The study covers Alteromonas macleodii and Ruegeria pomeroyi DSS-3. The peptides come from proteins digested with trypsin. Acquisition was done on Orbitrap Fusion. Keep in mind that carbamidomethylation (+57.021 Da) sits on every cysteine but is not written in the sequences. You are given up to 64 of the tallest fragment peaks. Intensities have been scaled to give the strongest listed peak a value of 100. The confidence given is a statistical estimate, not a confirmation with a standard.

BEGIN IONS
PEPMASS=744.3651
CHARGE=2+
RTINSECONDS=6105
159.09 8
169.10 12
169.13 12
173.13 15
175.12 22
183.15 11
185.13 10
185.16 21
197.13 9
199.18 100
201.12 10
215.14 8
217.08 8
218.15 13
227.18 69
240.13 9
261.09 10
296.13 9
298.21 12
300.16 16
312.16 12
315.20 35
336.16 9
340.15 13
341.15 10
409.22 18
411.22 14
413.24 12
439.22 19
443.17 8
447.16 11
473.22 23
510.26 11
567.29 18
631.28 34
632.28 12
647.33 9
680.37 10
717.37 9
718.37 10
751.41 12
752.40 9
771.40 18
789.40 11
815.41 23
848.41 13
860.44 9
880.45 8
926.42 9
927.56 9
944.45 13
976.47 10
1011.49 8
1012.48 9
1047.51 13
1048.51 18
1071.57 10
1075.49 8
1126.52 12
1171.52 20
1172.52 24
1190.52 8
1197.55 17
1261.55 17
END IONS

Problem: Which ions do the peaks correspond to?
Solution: 199.18 is a2, 227.18 is b2, 296.13 is internal GTH, 298.21 is b3, 300.16 is internal LAD, 336.16 is y3, 409.22 is y4-CH4SO, 413.24 is b4, 443.17 is internal GTHM[Oxidation], 447.16 is internal ADME, 473.22 is y4, 567.29 is y6-CH4SO, 631.28 is y6, 680.37 is y7-CH4SO, 751.41 is y8-CH4SO, 815.41 is y8, 880.45 is y9-CH4SO, 944.45 is y9, 1011.49 is y10-CH4SO, 1075.49 is y10, 1126.52 is y11-CH4SO, 1190.52 is y11, 1197.55 is y12-CH4SO, 1261.55 is y12

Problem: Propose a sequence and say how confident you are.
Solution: LLADMEALGTHM[Oxidation]GL
Est. probability: 99%

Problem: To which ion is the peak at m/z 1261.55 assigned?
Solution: Ion: y12. m/z: 1261.55. Corresponds to the last 12 residues (ADMEALGTHMGL), charge 1+.

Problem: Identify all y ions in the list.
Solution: y3, y4, y6, y8, y9, y10, y11 and y12.

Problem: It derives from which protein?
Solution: ATP synthase epsilon chain (atpC, Q5LNP2, Ruegeria pomeroyi), residues 123 to 136.

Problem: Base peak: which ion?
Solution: The m/z 199.18 peak is a2, meaning the first 2 residues (LL), charge 1+, minus CO.